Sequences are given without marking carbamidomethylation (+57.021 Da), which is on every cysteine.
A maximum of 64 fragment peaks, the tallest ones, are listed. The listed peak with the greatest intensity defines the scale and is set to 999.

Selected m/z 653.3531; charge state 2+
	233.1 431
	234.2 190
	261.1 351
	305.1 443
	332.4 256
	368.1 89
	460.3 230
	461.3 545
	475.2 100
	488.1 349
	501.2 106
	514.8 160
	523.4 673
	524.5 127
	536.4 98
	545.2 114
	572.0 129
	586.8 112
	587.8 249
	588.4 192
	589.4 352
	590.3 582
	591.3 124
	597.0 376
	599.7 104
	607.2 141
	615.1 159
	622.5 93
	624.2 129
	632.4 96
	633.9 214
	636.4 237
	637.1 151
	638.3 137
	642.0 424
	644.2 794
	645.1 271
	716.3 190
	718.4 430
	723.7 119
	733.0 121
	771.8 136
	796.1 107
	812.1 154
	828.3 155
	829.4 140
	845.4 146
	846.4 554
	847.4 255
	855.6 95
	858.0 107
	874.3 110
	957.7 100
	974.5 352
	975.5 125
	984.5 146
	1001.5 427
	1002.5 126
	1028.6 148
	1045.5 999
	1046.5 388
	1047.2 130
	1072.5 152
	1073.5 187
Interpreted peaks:
ion	m/z
y3 +ASK	305.1
y5 +GV	461.3
y6 +E	590.3
y7 +Q	718.4
y8 +Q	846.4
y9 +Q	974.5
y9++	488.1
y10 +A	1045.5
y10++	523.4
y11++ +F	597.0
b2 +IF	261.1
b4 +AQ	460.3
b6 +QQ	716.3
b7 +E	845.4
b9 +GV	1001.5
b10 +A	1072.5
b9-NH3	984.5
a2	233.1
p-H2O++	644.2
y6 isotope	591.3
y8 isotope	847.4
y9 isotope	975.5
b9 isotope	1002.5
y10 isotope	1046.5
Best hit: IFAQQQEGVASK
Posterior probability: 99%
Competing matches: none
PTMs: none | Formula: C57H92N16O19 | Calculated monoisotopic mass: 1304.6725 Da | Error: +14.7 ppm | Intensity explained: 60% | Cleavages seen: 9 of 11 | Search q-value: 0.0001 | Order not fixed by the main ion series: G8-V9, S11-K12

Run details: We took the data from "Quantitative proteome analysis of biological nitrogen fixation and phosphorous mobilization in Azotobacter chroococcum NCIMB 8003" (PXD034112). Sample conditions: organism: Azotobacter chroococcum; strain: NCIMB 8003; material: cells. The peptides come from proteins digested with trypsin. Setup: Orbitrap Fusion, CID. MS2 resolution: low (0.5 m/z tolerance).